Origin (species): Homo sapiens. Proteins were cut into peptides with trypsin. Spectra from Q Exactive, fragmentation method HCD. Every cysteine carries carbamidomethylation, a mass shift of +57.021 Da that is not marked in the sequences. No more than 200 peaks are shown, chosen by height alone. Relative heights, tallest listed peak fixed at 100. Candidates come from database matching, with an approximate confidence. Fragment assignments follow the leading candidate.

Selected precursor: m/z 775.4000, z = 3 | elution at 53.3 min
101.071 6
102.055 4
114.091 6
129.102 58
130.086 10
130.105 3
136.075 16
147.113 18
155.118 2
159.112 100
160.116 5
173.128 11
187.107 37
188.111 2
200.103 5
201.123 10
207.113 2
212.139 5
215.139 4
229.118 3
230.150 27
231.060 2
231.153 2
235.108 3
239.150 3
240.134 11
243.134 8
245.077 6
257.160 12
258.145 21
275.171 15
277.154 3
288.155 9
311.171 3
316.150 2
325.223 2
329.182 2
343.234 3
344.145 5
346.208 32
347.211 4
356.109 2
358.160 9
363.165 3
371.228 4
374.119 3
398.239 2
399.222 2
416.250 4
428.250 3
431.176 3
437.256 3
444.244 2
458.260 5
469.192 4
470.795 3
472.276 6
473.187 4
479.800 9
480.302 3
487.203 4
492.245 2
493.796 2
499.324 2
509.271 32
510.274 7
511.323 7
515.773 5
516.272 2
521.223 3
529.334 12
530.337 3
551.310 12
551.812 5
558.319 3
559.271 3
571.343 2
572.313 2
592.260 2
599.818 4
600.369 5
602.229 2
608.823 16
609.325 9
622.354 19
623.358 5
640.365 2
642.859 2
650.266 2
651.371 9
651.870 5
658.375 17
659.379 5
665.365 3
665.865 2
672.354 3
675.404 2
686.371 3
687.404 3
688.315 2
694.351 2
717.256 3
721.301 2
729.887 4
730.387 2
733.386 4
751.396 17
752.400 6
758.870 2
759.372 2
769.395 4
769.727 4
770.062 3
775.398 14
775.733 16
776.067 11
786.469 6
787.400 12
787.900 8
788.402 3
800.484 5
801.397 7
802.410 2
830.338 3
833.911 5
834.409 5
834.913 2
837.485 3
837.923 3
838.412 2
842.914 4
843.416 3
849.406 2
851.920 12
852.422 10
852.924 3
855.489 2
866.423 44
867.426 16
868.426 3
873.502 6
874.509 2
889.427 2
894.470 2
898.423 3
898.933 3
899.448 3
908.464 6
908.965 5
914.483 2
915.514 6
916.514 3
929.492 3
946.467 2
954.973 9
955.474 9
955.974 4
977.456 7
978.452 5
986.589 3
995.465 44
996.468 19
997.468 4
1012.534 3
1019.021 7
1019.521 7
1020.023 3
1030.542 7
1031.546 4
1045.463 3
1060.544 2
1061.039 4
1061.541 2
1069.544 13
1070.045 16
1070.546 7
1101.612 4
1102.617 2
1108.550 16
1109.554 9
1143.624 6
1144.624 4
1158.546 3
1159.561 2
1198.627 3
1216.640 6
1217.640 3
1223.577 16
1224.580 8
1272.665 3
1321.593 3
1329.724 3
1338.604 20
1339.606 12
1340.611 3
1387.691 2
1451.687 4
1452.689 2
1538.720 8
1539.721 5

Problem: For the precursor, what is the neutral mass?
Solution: Mass (neutral) 2323.178 Da, computed as (m/z − 1.00728) × 3.

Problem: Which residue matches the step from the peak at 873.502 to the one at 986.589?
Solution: A gap of 113.087 fits leucine or isoleucine (L/I), residue mass 113.084.

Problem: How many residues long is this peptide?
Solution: Length: 20 residues.

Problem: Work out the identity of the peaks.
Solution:
ion	m/z
y1	147.113
y2	275.171
y3	346.208
y4	509.271
y5	622.354
y6	751.396
y7	866.423
y8	995.465
y9	1108.550
y10	1223.577
y11	1338.604
y12	1451.687
y13	1538.720
y14^2+	833.911
y15^2+	898.423
y16^2+	954.973
y17^2+	1019.021
y18^2+	1069.544
b2	187.107
b3	288.155
b4	416.250
b5	529.334
b6	658.375
b7	786.469
b8	873.502
b8^2+	437.256
b9	986.589
b9^2+	493.796
b10	1101.612
b10^2+	551.310
b11	1216.640
b11^2+	608.823
b12	1329.724
b12^2+	665.365
b13^2+	729.887
b14^2+	787.400
b15^2+	851.920
b16^2+	908.464
y1-H2O	129.102
y1-NH3	130.086
y2-H2O	257.160
y2-NH3	258.145
y3-NH3	329.182
y4-NH3	492.245
y6-H2O	733.386
y8-H2O	977.456
y15-H2O^2+	889.427
y16-NH3^2+	946.467
y18-H2O^2+	1060.544
y18-NH3^2+	1061.039
b4-H2O	398.239
b4-NH3	399.222
b5-H2O	511.323
b6-H2O	640.365
b8-H2O	855.489
b8-H2O^2+	428.250
b11-H2O	1198.627
b11-H2O^2+	599.818
b15-H2O^2+	842.914
a2	159.112
parent-H2O^3+	769.395
parent^3+	775.398
internal VT-CO	173.128
internal AQ	200.103
internal VT	201.123
internal YA-CO	207.113
internal TK-H2O	212.139
internal LE-CO	215.139
internal ID	229.118
internal TK	230.150
internal DD	231.060
internal YA	235.108
internal LE	243.134
internal ED	245.077
internal LY	277.154
internal SID	316.150
internal TKL-H2O	325.223
internal TKL	343.234
internal IDD	344.145
internal EDE-H2O	356.109
internal DLE	358.160
internal YAQ	363.165
internal KLE	371.228
internal EDE	374.119
internal SIDD	431.176
internal KSID	444.244
internal LEKS	458.260
internal TKLE	472.276
internal DDLE	473.187
internal LEDE	487.203
internal KLEK	499.324
internal DELY	521.223
imm Q	101.071
imm E	102.055
imm Y	136.075
y1-H2O isotope	130.105
a2 isotope	160.116
b2 isotope	188.111
internal TK isotope	231.153
y3 isotope	347.211
y4 isotope	510.274
b5 isotope	530.337
b10^2+ isotope	551.812
b11^2+ isotope	609.325
y5 isotope	623.358
b6 isotope	659.379
b12^2+ isotope	665.865
b13^2+ isotope	730.387
y6 isotope	752.400
parent-H2O^3+ isotope	769.727
parent-H2O^3+ 2nd isotope	770.062
parent^3+ isotope	775.733
parent^3+ 2nd isotope	776.067
b14^2+ isotope	787.900
b14^2+ 2nd isotope	788.402
y14^2+ isotope	834.409
y14^2+ 2nd isotope	834.913
b15-H2O^2+ isotope	843.416
b15^2+ isotope	852.422
b15^2+ 2nd isotope	852.924
y7 isotope	867.426
y7 2nd isotope	868.426
b8 isotope	874.509
y15^2+ isotope	898.933
b16^2+ isotope	908.965
y16^2+ isotope	955.474
y16^2+ 2nd isotope	955.974
y8-H2O isotope	978.452
y8 isotope	996.468
y8 2nd isotope	997.468
y17^2+ isotope	1019.521
y17^2+ 2nd isotope	1020.023
y18-NH3^2+ isotope	1061.541
y18^2+ isotope	1070.045
y18^2+ 2nd isotope	1070.546
b10 isotope	1102.617
y9 isotope	1109.554
b11 isotope	1217.640
y10 isotope	1224.580
y11 isotope	1339.606
y11 2nd isotope	1340.611
y12 isotope	1452.689
y13 isotope	1539.721

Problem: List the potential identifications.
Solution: SVTKLEKSIDDLEDELYAQK, firm, 99%